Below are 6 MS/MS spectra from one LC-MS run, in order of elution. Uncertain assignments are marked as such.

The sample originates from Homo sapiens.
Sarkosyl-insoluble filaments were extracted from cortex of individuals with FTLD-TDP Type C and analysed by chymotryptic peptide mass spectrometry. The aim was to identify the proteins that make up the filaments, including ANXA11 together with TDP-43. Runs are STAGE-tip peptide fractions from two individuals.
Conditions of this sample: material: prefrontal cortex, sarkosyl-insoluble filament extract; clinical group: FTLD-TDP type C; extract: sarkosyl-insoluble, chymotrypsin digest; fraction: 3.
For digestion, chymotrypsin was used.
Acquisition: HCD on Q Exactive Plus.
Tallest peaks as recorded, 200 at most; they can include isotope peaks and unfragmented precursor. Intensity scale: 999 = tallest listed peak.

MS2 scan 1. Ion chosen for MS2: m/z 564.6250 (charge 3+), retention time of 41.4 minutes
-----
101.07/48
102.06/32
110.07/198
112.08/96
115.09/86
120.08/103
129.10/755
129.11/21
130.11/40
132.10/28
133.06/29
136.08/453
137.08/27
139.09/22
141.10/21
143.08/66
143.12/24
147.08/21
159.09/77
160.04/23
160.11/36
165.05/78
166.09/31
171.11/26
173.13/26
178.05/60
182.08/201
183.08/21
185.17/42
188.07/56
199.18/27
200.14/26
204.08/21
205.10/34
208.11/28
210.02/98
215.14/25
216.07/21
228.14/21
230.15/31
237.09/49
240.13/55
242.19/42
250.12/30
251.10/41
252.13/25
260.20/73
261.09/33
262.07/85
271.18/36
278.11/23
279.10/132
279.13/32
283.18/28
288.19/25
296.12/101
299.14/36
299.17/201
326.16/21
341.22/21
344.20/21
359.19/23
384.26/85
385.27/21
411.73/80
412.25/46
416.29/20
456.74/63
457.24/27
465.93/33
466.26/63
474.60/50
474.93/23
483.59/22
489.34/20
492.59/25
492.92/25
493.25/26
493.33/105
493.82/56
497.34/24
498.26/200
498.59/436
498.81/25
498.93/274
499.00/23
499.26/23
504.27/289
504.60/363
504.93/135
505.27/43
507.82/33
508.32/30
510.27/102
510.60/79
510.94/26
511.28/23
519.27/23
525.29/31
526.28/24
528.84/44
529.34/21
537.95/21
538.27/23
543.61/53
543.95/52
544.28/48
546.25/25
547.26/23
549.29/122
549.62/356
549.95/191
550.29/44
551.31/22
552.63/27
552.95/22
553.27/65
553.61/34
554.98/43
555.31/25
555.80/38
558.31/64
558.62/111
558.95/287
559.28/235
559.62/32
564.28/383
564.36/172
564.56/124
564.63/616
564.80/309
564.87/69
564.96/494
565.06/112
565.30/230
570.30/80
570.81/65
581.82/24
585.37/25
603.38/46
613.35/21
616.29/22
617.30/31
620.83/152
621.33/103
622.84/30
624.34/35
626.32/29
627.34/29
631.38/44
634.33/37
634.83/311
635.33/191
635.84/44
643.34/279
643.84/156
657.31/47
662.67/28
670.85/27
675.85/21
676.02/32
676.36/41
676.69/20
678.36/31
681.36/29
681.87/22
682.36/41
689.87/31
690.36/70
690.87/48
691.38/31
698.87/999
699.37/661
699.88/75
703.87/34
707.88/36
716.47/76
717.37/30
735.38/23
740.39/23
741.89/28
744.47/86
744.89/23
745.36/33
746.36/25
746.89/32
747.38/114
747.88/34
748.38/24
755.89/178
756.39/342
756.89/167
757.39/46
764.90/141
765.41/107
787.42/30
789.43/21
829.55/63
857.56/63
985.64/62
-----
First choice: WRENAVRLNEKNY, probability 98%
Error: -0.5 ppm
Cleavages seen: 6 of 12
Observed mass: 1690.853 Da
Fragment matches: imm E = 102.06, imm R = 129.11, imm Y = 136.08, imm Y M+1 = 137.08, imm W = 159.09, y1 = 182.08, y1 M+1 = 183.08, y2-H2O = 278.11, y2-NH3 = 279.10, y2 = 296.12, b2-NH3 = 326.16, b7 2+ = 456.74, b7 2+ M+1 = 457.24, prec-H2O 3+ = 558.62, prec-NH3 3+ = 558.95, prec-NH3 3+ M+1 = 559.28, prec-NH3 3+ M+2 = 559.62, b9 2+ = 570.30, b9 2+ M+1 = 570.81, b10 2+ = 634.83, b10 2+ M+1 = 635.33, b10 2+ M+2 = 635.84, b5 = 657.31, b11-H2O 2+ = 689.87, b11-NH3 2+ = 690.36, b11 2+ = 698.87, b11 2+ M+1 = 699.37, b11 2+ M+2 = 699.88, b12-H2O 2+ = 746.89, b12-NH3 2+ = 747.38, b12-NH3 2+ M+1 = 747.88, b12-NH3 2+ M+2 = 748.38, b12 2+ = 755.89

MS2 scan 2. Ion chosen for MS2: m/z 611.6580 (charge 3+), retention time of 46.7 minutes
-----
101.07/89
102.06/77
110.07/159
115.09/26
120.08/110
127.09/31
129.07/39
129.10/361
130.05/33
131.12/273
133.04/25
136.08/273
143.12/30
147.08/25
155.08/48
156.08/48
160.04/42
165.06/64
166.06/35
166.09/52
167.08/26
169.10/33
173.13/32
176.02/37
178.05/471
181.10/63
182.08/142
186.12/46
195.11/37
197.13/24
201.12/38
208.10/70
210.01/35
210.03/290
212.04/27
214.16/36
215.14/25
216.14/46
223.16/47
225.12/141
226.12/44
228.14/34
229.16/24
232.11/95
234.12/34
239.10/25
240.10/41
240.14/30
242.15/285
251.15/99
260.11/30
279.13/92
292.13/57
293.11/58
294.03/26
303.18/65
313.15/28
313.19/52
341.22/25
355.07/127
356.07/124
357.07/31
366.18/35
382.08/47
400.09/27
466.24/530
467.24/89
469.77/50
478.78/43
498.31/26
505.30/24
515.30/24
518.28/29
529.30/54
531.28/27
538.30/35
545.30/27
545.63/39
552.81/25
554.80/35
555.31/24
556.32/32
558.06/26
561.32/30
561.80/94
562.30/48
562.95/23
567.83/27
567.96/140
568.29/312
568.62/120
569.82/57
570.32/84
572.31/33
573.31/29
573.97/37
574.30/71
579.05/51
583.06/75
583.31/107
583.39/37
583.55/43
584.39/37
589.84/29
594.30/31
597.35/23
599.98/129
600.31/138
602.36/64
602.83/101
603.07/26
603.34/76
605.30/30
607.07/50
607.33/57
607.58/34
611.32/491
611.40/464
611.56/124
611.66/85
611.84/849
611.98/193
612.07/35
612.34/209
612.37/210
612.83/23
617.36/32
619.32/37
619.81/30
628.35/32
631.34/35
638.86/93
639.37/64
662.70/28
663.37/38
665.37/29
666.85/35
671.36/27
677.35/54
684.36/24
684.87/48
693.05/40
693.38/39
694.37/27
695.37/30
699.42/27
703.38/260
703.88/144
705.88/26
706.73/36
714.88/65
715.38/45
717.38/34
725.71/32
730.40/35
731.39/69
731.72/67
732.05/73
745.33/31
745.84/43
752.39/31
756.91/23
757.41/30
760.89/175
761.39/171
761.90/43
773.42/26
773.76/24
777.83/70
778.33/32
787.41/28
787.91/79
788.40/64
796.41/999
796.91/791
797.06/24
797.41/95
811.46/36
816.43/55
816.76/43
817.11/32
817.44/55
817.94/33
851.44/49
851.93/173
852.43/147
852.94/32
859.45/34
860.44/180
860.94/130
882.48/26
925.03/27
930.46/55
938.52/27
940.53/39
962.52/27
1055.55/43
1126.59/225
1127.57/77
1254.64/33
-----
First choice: LQADEANKRLLDQRY, probability 95%
Error: -1.0 ppm
Cleavages seen: 7 of 14
Observed mass: 1831.952 Da
Fragment matches: imm Q = 101.07, imm E = 102.06, imm Y = 136.08, y1 = 182.08, a2 = 214.16, b2-NH3 = 225.12, b2 = 242.15, b3 = 313.19, y3 = 466.24, y3 M+1 = 467.24, y13 3+ = 531.28, b10-NH3 2+ = 561.80, b10-NH3 2+ M+1 = 562.30, prec 3+ = 611.66, y10 2+ = 638.86, y10 2+ M+1 = 639.37, b12 2+ = 684.36, y11-H2O 2+ = 694.37, y11 2+ = 703.38, y11 2+ M+1 = 703.88, y12-NH3 2+ = 752.39, y12 2+ = 760.89, y12 2+ M+1 = 761.39, y12 2+ M+2 = 761.90, y13-H2O 2+ = 787.41, y13-NH3 2+ = 787.91, y13 2+ = 796.41, y13 2+ M+1 = 796.91, y13 2+ M+2 = 797.41, b14-H2O 2+ = 817.44, b14-H2O 2+ M+1 = 817.94, y14-H2O 2+ = 851.44, y14-NH3 2+ = 851.93, y14-NH3 2+ M+1 = 852.43, y14 2+ = 860.44, y14 2+ M+1 = 860.94

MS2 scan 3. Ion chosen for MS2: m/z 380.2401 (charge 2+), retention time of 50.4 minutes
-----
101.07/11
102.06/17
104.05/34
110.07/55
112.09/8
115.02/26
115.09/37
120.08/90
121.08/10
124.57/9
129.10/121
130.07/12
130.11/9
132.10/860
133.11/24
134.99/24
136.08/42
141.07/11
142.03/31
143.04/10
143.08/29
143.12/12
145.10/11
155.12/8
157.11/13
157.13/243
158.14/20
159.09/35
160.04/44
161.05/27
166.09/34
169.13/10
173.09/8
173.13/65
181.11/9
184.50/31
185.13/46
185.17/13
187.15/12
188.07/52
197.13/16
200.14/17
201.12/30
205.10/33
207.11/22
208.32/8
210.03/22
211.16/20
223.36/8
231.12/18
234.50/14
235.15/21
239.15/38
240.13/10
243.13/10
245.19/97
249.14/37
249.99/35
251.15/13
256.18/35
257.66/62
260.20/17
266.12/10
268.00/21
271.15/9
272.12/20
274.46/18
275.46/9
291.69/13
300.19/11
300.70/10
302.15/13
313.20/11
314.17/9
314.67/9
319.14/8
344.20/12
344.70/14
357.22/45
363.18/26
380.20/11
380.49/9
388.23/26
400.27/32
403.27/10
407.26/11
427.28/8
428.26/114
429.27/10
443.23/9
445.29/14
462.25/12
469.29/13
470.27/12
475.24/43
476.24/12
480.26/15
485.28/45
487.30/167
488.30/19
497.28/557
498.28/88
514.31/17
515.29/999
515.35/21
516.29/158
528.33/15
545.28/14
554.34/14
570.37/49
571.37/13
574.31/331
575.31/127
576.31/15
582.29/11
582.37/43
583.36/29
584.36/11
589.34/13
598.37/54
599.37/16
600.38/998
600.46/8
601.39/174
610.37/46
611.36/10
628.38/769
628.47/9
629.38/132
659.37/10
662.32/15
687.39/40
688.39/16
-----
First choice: RVTASLL, probability 80%
Observed mass: 758.466 Da
Fragment matches: imm R-NH3 = 112.09, y1 = 132.10, y1 M+1 = 133.11, int. TA-CO = 145.10, int. TA = 173.09, int. VT-CO = 173.13, int. VT = 201.12, b2-NH3 = 239.15, y2 = 245.19, b5-H2O 2+ = 249.14, b2 = 256.18, b3 = 357.22, a4 = 400.27, b4 = 428.26, b4 M+1 = 429.27, a5 = 487.30, a5 M+1 = 488.30, b5-H2O = 497.28, b5-H2O M+1 = 498.28, b5 = 515.29, b5 M+1 = 516.29, a6 = 600.38, a6 M+1 = 601.39, b6-H2O = 610.37, b6-NH3 = 611.36, b6 = 628.38, b6 M+1 = 629.38

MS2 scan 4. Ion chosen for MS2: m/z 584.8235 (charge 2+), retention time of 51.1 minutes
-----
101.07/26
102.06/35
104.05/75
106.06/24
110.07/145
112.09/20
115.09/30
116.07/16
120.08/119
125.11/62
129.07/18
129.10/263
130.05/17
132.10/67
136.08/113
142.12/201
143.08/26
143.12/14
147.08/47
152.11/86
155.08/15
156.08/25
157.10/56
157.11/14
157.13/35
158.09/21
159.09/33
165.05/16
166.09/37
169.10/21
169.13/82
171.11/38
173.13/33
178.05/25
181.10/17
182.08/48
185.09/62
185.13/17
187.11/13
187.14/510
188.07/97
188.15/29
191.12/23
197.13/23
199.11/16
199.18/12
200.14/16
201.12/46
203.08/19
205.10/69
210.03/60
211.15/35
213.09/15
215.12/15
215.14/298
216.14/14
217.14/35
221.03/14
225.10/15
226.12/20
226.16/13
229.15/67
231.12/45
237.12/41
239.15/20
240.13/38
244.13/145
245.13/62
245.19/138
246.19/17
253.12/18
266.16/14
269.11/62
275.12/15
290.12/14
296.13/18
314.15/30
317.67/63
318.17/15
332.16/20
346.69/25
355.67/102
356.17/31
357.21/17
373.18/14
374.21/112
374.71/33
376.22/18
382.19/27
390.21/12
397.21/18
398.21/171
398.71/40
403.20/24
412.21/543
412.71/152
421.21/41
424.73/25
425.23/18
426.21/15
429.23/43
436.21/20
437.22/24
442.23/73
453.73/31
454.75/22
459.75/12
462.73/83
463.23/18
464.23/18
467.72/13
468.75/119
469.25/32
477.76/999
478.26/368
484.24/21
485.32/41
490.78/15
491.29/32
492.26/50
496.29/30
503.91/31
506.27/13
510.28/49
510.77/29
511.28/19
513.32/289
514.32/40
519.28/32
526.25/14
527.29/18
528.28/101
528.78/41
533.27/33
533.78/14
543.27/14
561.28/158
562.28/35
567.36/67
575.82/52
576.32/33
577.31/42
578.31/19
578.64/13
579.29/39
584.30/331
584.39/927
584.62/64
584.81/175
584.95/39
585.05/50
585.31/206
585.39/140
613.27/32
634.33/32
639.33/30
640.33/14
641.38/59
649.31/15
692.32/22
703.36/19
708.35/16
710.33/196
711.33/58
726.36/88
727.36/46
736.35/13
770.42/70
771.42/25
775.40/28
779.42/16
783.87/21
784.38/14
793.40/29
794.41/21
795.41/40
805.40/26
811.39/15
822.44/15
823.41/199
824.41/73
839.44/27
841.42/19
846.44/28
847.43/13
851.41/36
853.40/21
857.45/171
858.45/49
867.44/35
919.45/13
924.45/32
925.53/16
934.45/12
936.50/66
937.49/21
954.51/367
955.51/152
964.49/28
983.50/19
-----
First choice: LTPSEKHMLL, probability 98%
Error: +0.2 ppm
Cleavages seen: 8 of 9
Observed mass: 1167.632 Da
Fragment matches: imm E = 102.06, imm M = 104.05, imm H = 110.07, y1 = 132.10, int. PS-CO = 157.10, int. TP-CO = 171.11, int. TP-H2O = 181.10, int. PS = 185.09, a2 = 187.14, a2 M+1 = 188.15, b2-H2O = 197.13, int. TP = 199.11, b2 = 215.14, b2 M+1 = 216.14, int. ML-CO = 217.14, int. ML = 245.13, y2 = 245.19, y2 M+1 = 246.19, int. KH = 266.16, int. HM = 269.11, y3 = 376.22, int. HML = 382.19, b7 2+ = 397.21, y7 2+ = 429.23, int. PSEK = 442.23, b8-H2O 2+ = 453.73, b8 2+ = 462.73, b8 2+ M+1 = 463.23, y8-H2O 2+ = 468.75, y8-H2O 2+ M+1 = 469.25, y8 2+ = 477.76, y8 2+ M+1 = 478.26, b9 2+ = 519.28, int. EKHM = 526.25, y9 2+ = 528.28, y9 2+ M+1 = 528.78, prec-H2O 2+ = 575.82, prec-H2O 2+ M+1 = 576.32, int. PSEKH = 579.29, b6-NH3 = 639.33, b6-NH3 M+1 = 640.33, y5 = 641.38, int. PSEKHM = 710.33, int. PSEKHM M+1 = 711.33, y6 = 770.42, y7-H2O = 839.44, y7 = 857.45, y7 M+1 = 858.45, b8 = 924.45, y8-H2O = 936.50, y8-H2O M+1 = 937.49, y8 = 954.51, y8 M+1 = 955.51

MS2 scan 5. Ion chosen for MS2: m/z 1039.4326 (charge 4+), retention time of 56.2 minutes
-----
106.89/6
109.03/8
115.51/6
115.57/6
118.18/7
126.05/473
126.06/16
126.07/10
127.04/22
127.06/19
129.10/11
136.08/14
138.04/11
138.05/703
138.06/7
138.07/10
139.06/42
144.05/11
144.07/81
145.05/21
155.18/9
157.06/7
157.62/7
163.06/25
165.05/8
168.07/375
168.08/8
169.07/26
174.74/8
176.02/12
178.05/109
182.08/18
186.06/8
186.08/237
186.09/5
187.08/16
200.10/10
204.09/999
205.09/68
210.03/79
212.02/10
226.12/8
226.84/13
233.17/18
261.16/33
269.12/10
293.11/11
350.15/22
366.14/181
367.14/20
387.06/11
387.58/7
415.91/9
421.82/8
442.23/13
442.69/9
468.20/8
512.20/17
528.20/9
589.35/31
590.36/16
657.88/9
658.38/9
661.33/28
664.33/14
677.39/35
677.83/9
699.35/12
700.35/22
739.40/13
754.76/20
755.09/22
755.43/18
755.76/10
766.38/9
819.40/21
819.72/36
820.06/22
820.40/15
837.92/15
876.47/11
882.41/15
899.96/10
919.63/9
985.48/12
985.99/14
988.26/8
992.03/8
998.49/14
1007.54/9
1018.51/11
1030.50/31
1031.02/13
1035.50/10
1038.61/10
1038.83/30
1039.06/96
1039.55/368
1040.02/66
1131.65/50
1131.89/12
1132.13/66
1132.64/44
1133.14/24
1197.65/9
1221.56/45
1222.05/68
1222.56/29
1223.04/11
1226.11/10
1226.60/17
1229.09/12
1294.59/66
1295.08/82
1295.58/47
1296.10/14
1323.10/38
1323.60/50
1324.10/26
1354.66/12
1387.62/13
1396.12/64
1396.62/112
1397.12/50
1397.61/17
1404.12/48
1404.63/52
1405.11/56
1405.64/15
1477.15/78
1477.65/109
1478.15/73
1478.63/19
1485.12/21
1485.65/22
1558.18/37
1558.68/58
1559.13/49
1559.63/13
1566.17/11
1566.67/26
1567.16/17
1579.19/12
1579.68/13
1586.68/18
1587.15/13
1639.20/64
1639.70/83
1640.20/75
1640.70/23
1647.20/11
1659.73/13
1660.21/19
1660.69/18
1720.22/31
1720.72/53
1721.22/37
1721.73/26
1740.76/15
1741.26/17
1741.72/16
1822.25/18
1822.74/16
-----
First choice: unidentified
Observed mass: 4153.701 Da

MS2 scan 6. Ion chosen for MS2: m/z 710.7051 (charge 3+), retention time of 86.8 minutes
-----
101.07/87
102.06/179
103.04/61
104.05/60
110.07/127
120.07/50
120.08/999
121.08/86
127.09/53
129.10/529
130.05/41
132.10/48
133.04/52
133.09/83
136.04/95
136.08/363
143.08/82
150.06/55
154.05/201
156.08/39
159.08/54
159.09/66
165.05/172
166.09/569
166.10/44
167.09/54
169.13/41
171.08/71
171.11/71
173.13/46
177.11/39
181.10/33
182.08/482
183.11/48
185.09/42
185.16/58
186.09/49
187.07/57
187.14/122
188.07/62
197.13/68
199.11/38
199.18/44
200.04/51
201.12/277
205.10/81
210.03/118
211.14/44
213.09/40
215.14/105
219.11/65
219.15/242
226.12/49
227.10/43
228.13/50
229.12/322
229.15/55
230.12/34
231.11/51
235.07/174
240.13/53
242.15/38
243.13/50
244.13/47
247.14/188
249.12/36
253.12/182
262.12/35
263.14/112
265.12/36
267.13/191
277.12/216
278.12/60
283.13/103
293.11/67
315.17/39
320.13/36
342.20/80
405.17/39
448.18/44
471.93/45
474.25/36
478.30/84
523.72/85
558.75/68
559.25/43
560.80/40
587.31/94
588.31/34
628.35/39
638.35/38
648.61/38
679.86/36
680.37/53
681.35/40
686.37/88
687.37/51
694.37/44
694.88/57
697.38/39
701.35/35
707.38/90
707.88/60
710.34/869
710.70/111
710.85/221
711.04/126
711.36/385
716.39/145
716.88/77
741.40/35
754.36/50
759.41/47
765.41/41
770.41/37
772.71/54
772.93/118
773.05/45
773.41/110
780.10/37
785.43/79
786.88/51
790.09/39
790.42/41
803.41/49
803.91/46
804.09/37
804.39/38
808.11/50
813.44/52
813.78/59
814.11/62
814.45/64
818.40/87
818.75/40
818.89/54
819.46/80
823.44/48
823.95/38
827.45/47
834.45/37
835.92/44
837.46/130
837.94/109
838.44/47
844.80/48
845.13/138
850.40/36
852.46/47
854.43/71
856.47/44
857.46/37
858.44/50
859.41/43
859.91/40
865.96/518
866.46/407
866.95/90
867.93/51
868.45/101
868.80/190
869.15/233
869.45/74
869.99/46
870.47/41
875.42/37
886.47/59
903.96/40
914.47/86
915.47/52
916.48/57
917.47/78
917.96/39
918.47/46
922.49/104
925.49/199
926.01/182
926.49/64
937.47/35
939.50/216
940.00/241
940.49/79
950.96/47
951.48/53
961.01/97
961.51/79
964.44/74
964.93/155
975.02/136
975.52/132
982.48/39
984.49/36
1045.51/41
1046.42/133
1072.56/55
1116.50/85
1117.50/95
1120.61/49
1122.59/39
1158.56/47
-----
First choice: KVARDRSSGYPLTIEGFAY, probability 90%
Error: +1.4 ppm
Cleavages seen: 7 of 18
Observed mass: 2129.093 Da
Fragment matches: imm E = 102.06, imm F = 120.08, imm F M+1 = 121.08, imm Y = 136.08, y1 = 182.08, b2-NH3 = 211.14, b4-H2O 2+ = 219.15, y2 = 253.12, b10 2+ = 560.80, b13-H2O 2+ = 707.38, b13-H2O 2+ M+1 = 707.88, prec 3+ = 710.70, prec 3+ M+1 = 711.04, b13 2+ = 716.39, b14 2+ = 772.93, b15 2+ = 837.46, b16-NH3 2+ = 857.46, b16 2+ = 865.96, b16 2+ M+1 = 866.46, b17 2+ = 939.50, b17 2+ M+1 = 940.00, b18 2+ = 975.02, b18 2+ M+1 = 975.52